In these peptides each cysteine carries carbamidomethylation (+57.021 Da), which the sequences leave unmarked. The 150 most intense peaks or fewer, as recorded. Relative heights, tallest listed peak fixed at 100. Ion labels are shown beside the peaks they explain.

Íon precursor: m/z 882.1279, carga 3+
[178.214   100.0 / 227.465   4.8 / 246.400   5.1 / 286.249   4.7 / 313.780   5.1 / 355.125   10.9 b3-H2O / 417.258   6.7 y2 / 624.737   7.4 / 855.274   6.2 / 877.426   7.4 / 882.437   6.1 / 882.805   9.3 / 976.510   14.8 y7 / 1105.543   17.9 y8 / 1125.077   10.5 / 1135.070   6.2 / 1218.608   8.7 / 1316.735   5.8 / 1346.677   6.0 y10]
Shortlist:
  EDQLGLSLLSLEQLESEETLK[GG]R - 0.60
Measured neutral mass: 2643.362 Da

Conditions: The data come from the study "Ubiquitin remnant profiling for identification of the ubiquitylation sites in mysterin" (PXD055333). Species sampled: Homo sapiens. Conditions of this sample: strain: HEK293T; material: cells; genotype: mysterin RING finger mutant (H4014N) overexpression; extract: K-ε-GG ubiquitin remnant peptide enrichment. The proteins underwent trypsin digestion. The mass spectrometer used was Orbitrap Fusion Lumos, with HCD as the fragmentation method.